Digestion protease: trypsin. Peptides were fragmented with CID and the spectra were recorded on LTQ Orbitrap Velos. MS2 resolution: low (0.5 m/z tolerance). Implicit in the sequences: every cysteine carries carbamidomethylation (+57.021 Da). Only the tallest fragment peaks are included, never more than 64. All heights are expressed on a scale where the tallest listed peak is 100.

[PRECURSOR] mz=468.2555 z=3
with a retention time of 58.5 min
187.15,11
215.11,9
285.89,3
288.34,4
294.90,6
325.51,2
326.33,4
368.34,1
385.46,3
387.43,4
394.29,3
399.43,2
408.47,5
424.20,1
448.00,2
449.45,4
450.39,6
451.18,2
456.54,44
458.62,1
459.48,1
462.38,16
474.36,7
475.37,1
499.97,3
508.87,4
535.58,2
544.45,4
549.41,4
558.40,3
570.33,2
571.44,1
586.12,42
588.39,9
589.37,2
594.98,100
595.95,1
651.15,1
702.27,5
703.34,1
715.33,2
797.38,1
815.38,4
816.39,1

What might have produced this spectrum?
1. DVTKEEINSVLR - 0.99

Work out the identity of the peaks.
187.15 is a(2), 215.11 is b(2), 294.90 is y(5) 2+, 387.43 is y(3), 408.47 is b(7) 2+, 456.54 is b(8)-H2O 2+, 462.38 is parent-H2O 3+, 474.36 is y(4), 475.37 is y(4) 13C, 508.87 is b(9) 2+, 544.45 is y(9) 2+, 549.41 is b(10)-H2O 2+, 558.40 is b(10) 2+, 570.33 is y(5)-H2O, 571.44 is y(5)-H2O 13C, 586.12 is y(10)-H2O 2+, 588.39 is y(5), 589.37 is y(5) 13C, 594.98 is y(10) 2+, 702.27 is b(6), 703.34 is b(6) 13C, 815.38 is b(7), 816.39 is b(7) 13C

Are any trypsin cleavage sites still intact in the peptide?
1, on the C-terminal side of K4.

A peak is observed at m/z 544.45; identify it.
m/z 544.45, ion y(9) 2+, the last 9 residues (KEEINSVLR), charge 2+.

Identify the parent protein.
Glyceraldehyde-3-phosphate dehydrogenase (gap, P46795), residues 253 to 264.

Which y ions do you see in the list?
y3, y4, y5, y9 and y10.